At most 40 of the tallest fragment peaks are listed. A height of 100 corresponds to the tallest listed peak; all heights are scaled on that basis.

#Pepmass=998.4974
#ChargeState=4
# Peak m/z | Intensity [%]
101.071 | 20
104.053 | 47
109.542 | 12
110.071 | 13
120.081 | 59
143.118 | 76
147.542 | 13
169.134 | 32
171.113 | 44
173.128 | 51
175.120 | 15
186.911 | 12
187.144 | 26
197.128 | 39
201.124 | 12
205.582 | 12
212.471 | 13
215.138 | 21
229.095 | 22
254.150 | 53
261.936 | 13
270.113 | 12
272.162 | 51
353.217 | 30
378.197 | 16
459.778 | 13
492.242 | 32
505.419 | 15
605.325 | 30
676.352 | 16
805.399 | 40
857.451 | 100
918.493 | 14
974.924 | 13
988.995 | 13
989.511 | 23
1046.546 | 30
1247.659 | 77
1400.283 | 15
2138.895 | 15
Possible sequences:
1. GLTVMENLLQGHPDIQAVFAHNDEMALGALEAINSSGK (90%)
Mods: none; Calculated monoisotopic mass: 3989.9615 Da; Cleavages seen: 10 of 37; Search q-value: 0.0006; Protein match: Ribose import binding protein RbsB (rbsB, P36949); Protein positions: 204-241; Organism: Bacillus subtilis; Residues whose order the peaks leave open: G1-L2, V4-L27, S35-K38
Explained peaks: 101.071 immonium Q, 104.053 immonium M, 110.071 immonium H, 120.081 immonium F, 143.118 a2, 171.113 b2, 173.128 TV-CO internal, 187.144 LT-CO internal, 197.128 LT-H2O internal, 201.124 TV internal, 215.138 LT internal, 254.150 b3-H2O, 272.162 b3, 353.217 b4-H2O, 378.197 y4, 492.242 y5, 605.325 y6, 676.352 y7, 805.399 y8, 918.493 y9, 989.511 y10, 1046.546 y11

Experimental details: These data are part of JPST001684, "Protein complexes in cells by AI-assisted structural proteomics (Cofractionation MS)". Species of origin: Bacillus subtilis subsp. subtilis str. 168. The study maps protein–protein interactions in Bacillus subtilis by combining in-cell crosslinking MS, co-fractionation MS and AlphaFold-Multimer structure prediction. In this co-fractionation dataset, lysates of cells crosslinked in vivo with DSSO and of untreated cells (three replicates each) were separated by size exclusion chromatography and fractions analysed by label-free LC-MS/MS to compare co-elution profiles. Enzyme: trypsin. Measurements were performed with Q Exactive as the instrument.